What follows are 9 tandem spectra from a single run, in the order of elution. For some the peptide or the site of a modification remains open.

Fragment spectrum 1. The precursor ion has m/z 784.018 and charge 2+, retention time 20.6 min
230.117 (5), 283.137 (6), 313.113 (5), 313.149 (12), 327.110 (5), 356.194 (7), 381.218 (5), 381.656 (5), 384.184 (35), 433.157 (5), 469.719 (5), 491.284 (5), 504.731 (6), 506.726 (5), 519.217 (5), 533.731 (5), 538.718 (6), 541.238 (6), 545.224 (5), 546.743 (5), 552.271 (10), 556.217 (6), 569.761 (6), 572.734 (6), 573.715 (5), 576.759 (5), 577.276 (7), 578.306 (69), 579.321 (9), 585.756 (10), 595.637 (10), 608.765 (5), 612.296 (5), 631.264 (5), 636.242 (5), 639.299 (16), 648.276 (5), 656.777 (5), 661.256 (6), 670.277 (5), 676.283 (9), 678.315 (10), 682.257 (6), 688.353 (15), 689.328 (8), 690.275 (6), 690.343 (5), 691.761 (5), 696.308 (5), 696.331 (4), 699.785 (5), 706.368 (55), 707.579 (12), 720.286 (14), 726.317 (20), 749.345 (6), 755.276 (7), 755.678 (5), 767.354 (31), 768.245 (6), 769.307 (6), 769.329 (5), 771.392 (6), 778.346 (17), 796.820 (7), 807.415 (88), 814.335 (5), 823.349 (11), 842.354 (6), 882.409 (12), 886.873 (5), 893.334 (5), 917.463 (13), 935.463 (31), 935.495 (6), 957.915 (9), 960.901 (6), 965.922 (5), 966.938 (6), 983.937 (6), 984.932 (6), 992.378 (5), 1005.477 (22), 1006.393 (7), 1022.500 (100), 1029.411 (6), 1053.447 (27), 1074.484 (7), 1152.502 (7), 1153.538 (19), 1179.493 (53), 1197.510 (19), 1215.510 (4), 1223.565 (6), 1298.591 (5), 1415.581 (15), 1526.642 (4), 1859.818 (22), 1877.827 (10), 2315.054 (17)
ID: not identified

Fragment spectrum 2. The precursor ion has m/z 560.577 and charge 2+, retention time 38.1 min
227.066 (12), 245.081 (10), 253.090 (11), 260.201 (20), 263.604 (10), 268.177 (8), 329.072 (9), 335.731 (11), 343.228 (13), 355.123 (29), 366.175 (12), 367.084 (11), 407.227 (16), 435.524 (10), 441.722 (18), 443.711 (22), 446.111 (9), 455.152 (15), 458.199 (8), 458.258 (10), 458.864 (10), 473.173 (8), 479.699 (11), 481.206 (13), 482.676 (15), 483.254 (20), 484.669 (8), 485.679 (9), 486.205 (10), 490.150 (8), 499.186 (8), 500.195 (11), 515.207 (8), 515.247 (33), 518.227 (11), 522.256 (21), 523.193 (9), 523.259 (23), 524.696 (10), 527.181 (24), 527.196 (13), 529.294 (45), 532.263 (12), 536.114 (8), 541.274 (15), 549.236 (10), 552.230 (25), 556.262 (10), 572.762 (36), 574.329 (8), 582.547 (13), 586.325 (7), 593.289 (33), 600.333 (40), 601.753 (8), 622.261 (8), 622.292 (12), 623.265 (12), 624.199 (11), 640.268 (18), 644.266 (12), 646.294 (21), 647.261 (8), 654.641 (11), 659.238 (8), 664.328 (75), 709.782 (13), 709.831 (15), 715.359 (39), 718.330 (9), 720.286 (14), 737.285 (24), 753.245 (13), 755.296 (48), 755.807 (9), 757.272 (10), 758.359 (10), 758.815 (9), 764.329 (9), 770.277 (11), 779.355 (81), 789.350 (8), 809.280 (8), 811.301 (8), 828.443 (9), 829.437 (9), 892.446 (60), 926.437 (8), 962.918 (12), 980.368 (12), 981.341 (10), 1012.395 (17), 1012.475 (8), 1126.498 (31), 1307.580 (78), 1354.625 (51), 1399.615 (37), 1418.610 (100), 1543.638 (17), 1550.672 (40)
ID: no reliable match

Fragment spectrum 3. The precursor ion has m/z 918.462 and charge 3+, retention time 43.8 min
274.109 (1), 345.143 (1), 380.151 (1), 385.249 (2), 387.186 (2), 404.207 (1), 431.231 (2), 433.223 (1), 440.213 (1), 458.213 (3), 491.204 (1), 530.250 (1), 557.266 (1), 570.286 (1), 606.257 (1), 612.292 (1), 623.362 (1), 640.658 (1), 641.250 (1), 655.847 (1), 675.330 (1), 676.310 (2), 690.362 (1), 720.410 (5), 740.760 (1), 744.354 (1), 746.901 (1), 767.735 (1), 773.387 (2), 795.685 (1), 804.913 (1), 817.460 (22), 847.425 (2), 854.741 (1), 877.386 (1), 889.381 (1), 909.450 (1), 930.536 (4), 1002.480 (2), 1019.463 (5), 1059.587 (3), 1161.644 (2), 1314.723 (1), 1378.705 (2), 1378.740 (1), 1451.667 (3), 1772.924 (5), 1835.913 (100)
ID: no confident match

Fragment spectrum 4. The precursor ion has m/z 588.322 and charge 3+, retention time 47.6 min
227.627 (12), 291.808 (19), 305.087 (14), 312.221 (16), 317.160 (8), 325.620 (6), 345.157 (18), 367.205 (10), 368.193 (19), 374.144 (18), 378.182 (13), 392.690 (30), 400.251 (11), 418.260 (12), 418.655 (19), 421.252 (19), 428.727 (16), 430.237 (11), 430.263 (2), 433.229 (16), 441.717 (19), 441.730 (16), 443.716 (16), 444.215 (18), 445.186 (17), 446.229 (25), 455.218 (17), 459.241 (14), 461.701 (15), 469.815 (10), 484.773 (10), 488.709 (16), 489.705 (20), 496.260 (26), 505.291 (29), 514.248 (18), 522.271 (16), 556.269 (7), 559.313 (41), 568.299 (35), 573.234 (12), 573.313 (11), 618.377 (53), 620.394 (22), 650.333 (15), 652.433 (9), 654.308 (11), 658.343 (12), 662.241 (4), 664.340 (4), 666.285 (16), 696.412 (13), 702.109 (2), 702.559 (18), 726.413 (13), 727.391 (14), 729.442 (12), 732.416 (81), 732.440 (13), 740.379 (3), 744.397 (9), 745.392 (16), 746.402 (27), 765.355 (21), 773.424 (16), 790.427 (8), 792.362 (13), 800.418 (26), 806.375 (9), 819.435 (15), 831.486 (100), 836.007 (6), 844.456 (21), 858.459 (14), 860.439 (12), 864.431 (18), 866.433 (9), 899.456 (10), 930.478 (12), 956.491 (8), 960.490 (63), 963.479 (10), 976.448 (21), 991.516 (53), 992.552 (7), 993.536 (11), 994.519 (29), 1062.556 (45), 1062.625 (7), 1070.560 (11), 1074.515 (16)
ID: unidentified

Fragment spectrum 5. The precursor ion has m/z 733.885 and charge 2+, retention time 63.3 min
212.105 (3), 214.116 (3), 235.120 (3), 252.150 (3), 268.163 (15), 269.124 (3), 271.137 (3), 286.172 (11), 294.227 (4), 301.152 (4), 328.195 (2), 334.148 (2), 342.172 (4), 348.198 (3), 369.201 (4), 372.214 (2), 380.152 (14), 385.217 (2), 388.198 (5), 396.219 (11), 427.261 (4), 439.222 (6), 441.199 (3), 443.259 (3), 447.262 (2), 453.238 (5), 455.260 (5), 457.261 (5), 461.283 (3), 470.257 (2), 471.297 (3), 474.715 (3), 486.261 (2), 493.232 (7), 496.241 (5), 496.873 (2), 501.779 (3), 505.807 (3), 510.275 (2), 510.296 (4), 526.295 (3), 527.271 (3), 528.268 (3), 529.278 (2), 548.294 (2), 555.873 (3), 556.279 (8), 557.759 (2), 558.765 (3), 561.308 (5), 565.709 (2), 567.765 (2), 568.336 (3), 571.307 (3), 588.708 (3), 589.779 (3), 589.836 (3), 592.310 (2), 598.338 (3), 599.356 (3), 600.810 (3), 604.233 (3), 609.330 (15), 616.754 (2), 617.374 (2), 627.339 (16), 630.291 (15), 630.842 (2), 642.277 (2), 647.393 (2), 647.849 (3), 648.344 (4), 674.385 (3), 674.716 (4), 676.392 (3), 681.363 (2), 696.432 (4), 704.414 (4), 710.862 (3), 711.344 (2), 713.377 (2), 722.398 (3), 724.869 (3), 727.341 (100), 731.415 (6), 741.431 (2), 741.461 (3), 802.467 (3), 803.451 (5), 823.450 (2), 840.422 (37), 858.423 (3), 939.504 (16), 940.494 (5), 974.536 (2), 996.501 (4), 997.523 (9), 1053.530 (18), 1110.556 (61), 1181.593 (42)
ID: unknown

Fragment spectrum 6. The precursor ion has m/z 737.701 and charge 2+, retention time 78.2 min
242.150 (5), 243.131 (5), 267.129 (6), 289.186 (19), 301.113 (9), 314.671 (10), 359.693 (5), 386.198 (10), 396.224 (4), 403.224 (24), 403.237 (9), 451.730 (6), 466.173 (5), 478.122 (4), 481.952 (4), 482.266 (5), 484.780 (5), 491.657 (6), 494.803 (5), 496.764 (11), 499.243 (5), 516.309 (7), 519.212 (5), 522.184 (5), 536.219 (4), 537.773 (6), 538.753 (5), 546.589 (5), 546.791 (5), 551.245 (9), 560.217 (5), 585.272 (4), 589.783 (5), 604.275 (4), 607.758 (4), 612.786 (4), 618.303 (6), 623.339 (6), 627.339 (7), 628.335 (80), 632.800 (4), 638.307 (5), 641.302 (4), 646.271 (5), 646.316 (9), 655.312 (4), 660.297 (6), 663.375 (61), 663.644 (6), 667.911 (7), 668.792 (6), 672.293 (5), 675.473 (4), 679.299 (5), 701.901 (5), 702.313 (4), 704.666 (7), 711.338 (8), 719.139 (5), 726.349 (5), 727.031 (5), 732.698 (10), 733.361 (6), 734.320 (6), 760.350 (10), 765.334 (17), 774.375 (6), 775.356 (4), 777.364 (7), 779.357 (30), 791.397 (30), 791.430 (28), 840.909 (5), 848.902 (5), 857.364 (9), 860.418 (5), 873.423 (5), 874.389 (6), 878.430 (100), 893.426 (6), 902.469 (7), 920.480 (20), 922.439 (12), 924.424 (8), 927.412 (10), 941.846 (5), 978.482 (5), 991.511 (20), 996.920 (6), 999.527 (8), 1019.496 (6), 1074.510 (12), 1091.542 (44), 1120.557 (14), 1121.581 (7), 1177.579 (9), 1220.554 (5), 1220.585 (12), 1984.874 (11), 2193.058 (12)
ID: unidentified
Part of the spectrum fits: LGEHNIDVLEGNEQFINAAK [z=3] - y3 289.186, y8 920.480, y10 1091.542, b10 1120.557, b11 1177.579, y11 1220.585

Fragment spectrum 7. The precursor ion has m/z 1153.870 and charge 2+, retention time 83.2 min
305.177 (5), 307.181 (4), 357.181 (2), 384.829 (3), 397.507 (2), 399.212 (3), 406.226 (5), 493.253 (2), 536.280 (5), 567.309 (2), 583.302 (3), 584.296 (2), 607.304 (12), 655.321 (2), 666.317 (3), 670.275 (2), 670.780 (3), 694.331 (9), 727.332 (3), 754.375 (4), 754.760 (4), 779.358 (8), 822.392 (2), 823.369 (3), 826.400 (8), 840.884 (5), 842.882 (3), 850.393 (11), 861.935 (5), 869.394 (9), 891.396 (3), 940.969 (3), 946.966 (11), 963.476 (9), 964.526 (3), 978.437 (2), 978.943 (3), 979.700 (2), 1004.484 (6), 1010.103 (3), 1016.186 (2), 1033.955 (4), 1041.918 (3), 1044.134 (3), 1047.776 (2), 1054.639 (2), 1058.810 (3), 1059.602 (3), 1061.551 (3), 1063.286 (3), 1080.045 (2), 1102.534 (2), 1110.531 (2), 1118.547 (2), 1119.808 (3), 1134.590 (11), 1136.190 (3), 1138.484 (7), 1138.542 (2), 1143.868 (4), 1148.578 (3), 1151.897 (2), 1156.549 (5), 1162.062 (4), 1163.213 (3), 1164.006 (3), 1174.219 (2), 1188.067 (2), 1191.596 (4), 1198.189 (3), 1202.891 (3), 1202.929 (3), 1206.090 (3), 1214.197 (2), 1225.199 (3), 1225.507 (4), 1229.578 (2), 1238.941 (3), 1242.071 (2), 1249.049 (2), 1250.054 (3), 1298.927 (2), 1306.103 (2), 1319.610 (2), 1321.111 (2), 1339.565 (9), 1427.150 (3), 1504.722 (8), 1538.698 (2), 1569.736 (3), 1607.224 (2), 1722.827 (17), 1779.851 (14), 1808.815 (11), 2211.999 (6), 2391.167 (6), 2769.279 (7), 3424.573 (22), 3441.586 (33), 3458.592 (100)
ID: no peptide assigned

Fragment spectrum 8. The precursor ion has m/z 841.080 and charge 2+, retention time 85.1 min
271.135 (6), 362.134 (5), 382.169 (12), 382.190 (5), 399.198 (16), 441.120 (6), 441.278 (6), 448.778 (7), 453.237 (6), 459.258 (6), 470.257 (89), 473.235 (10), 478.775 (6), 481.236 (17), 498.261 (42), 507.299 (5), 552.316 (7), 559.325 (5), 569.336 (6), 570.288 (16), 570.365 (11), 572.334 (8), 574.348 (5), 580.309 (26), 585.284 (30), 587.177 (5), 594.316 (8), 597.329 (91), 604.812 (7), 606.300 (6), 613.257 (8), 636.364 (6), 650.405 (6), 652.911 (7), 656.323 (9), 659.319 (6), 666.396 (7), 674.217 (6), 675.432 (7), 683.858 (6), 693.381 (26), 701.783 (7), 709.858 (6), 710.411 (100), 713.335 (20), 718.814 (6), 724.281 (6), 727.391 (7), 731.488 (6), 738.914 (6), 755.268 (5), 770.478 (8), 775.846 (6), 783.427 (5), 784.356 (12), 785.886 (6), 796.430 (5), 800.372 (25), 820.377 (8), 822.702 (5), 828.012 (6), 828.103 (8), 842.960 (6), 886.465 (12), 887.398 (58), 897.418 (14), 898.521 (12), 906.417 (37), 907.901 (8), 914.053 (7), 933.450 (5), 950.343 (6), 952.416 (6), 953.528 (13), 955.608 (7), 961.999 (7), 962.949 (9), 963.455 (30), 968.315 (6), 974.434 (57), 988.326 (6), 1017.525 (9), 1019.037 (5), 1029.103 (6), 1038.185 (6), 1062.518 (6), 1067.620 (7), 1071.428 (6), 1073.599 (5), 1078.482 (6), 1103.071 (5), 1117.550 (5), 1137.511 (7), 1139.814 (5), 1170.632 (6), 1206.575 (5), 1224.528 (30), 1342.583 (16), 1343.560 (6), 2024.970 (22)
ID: no confident match

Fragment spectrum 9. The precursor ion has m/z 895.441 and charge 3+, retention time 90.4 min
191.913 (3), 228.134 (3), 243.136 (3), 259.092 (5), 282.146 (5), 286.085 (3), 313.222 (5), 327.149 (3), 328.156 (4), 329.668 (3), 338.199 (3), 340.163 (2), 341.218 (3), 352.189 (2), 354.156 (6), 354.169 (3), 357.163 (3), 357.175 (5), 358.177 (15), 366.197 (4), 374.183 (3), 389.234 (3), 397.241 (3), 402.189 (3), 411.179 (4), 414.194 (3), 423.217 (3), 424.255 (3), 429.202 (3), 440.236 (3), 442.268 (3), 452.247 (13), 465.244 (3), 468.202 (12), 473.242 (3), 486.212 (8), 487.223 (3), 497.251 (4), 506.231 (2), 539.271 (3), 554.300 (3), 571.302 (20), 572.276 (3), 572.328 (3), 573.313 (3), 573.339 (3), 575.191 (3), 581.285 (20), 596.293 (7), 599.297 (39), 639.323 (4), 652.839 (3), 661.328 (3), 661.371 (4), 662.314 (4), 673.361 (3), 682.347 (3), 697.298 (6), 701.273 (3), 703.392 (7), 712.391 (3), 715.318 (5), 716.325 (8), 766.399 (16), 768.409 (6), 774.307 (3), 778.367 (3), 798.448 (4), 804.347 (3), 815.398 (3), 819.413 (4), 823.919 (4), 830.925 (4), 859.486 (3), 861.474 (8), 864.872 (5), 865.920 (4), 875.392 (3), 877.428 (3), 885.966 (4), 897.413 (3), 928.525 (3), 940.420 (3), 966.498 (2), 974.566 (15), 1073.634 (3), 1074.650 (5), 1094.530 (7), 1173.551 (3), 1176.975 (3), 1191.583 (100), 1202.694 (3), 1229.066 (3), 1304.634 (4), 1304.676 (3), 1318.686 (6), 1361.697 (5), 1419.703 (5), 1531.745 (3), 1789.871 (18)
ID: no reliable match

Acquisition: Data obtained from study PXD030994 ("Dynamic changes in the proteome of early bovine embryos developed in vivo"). The sample derives from Bos taurus. Sample details: strain: Holstein (donor dams); material: pooled embryos; setting: developed in vivo; time: blastocyst. Protein digestion was performed with trypsin. These spectra were measured on timsTOF Pro.